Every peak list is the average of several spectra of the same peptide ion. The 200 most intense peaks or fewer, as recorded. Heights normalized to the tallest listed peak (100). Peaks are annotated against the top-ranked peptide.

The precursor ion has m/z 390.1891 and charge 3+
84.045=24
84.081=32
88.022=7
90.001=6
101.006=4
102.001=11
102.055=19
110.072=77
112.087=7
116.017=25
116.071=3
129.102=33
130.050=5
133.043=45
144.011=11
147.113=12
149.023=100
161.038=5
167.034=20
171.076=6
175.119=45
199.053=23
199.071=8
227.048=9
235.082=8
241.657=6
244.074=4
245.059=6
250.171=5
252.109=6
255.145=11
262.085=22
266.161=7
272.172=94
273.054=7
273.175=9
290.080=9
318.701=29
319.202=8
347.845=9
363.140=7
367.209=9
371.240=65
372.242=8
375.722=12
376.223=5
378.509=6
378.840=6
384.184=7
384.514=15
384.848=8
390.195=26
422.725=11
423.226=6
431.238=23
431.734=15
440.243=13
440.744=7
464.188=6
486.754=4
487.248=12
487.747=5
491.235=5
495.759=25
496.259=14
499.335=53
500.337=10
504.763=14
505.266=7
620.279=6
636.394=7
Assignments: [(84.045, "immonium E-H2O"), (84.081, "immonium K-NH3"), (102.055, "immonium E"), (110.072, "immonium H"), (112.087, "immonium R-NH3"), (133.043, "a1"), (175.119, "y1"), (241.657, "y4-NH3 2+"), (250.171, "y4 2+"), (252.109, "NH internal"), (255.145, "y2-NH3"), (262.085, "a2"), (266.161, "HK internal"), (272.172, "y2"), (273.175, "y2 isotope"), (290.080, "b2"), (318.701, "y5 2+"), (319.202, "y5 2+ isotope"), (367.209, "y6-NH3 2+"), (371.240, "y3"), (372.242, "y3 isotope"), (375.722, "y6 2+"), (376.223, "y6 2+ isotope"), (384.184, "prec-H2O 3+"), (384.514, "prec-NH3 3+"), (384.848, "prec-NH3 3+ isotope"), (390.195, "prec 3+"), (431.238, "y7-H2O 2+"), (431.734, "y7-NH3 2+"), (440.243, "y7 2+"), (440.744, "y7 2+ isotope"), (495.759, "y8-H2O 2+"), (496.259, "y8-H2O 2+ isotope"), (499.335, "y4"), (500.337, "y4 isotope"), (504.763, "y8 2+"), (505.266, "y8 2+ isotope"), (636.394, "y5")]
Peptide candidates:
1. C[Carbamidomethyl]EENHKVPR [high, 99%]
Mods: carbamidomethylation on C1
Calculated monoisotopic mass: 1167.5455 Da
Share of listed intensity explained: 67%
Backbone bonds with an ion: 8 of 8

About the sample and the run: The sample was prepared from Escherichia coli. Method used for fragmentation: HCD.